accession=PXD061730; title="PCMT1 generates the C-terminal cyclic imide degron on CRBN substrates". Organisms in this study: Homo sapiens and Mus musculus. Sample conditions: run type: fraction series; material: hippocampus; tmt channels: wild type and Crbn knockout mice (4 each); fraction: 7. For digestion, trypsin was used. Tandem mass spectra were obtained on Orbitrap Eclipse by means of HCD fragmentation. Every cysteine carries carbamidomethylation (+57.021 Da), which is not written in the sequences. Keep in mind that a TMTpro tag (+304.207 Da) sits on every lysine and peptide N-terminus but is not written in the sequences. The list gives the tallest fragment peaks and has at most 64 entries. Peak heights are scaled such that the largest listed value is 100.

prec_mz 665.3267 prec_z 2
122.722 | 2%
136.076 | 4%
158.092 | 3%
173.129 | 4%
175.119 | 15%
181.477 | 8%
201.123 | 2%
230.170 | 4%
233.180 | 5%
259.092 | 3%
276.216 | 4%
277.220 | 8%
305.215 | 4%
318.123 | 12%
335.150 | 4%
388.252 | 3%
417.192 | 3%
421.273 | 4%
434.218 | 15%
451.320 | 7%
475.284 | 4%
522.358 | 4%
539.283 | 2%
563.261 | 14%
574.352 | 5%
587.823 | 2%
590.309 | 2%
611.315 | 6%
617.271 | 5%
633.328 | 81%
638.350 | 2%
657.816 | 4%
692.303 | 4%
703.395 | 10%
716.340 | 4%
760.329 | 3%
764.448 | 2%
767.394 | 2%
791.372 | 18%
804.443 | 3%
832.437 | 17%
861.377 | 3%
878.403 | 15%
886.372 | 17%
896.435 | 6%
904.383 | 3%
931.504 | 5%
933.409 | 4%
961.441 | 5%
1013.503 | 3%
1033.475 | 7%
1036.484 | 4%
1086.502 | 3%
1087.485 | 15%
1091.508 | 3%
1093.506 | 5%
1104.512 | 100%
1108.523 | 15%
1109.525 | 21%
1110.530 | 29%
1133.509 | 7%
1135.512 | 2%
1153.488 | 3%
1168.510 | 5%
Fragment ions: 633.33 [parent-CH4SO++], 791.37 [y6], 832.44 [b5-CH4SO], 434.22 [y3], 878.40 [y7], 175.12 [y1], 563.26 [y4], 318.12 [y2-NH3], 703.40 [b4-CH4SO], 896.44 [b5], 931.50 [b6-CH4SO], 574.35 [b3-CH4SO], 305.22 [cleaved tag], 335.15 [y2], 475.28 [b2-CH4SO], 692.30 [y5], 158.09 [y1-NH3], 417.19 [y3-NH3], 861.38 [y7-NH3], 539.28 [b2], 767.39 [b4], 638.35 [b3]
Best hit: M(ox)SVEEVCR (confident, 99%)
Modified residues: oxidation on M1
Theoretical neutral mass: 1328.6389 Da
Mass error: -0.0 ppm
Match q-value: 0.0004
Order not fixed by the main ion series: none